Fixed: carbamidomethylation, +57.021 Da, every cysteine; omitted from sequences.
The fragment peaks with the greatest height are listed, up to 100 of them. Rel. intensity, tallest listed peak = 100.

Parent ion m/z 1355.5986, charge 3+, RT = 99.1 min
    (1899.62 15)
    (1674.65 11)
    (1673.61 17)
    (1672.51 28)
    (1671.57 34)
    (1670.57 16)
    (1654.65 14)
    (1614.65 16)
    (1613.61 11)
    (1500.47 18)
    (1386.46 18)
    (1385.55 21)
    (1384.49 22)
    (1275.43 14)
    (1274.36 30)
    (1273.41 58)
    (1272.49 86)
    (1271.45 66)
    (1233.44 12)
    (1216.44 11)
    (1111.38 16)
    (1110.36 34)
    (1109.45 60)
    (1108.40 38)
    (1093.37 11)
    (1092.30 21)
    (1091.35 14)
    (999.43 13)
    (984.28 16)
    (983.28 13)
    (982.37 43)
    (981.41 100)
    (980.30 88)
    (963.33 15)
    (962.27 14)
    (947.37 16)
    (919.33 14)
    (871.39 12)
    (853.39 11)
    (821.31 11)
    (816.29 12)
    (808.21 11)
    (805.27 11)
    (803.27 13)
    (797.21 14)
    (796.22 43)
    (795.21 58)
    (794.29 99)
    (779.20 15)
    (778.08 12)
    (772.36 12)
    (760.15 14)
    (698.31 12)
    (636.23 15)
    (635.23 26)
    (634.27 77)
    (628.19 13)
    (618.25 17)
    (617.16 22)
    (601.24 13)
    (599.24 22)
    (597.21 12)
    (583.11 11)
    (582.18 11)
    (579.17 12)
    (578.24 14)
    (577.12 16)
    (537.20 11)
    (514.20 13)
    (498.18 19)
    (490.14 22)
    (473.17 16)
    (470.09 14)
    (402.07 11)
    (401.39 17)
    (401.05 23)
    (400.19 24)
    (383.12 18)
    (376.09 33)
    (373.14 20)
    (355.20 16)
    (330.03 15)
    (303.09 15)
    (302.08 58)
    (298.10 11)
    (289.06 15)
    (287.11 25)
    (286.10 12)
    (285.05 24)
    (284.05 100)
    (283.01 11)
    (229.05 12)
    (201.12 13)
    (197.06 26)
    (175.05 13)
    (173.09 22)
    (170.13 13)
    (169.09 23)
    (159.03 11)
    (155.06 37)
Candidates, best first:
1. ATEVPVSWESFNNGDCFILDLGNDIYQWCGSNSNR, probability 0.99
Mass error: -0.0 ppm | Intensity explained: 48% | Backbone bonds with an ion: 19 of 34 | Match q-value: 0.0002 | Residues whose order the peaks leave open: A1-T2, V4-P5, S7-E9, S10-F11, N12-D15, C16-L21, N23-D24, S33-N34
Peaks accounted for:
b_2-18 155.06
imm W 159.03
b_2 173.09
y_1 175.05
b_3-18 284.05
y_2 or y_5(2+) 289.06
b_3 302.08
a_4 373.14
y_3 376.09
b_4-18 383.12
y_4-17 473.17
y_4 490.14
b_5 498.18
y_5 577.12
b_6 597.21
y_6 634.27
y_6 13C 635.23
y_7 794.29
y_7 13C 795.21
y_8-17 963.33
y_8 980.30
b_9-18 981.41
b_9-18 13C 982.37
b_9 999.43
y_9-17 1091.35
y_9 1108.40
y_20(2+) 1216.44
b_11 1233.44
y_10 1271.45
y_11 1384.49
y_11 13C 1385.55
y_13 1613.61
y_14 1670.57

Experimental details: The protease used was trypsin. Ions fragmented via HCD. Fragments were measured at unit resolution, so match them within 0.5 m/z.